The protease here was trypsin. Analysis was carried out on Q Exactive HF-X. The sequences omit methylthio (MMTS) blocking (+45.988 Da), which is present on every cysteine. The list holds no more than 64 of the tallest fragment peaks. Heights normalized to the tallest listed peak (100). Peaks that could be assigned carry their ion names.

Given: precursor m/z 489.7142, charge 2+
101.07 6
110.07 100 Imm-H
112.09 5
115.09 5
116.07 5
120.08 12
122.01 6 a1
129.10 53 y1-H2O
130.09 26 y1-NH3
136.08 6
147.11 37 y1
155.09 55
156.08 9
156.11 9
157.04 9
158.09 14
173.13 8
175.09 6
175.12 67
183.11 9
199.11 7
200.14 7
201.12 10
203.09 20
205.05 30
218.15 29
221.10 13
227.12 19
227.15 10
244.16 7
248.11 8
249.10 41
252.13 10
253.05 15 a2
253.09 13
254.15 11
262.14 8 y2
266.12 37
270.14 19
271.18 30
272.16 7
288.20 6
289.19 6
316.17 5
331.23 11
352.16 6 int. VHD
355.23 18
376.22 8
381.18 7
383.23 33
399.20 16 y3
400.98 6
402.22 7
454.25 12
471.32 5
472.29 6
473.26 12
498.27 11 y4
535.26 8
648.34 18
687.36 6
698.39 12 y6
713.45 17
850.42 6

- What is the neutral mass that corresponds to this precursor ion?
  Mass (neutral) 977.414 Da, computed as (m/z − 1.00728) × 2.

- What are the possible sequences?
  CMTVVHDK [near certain]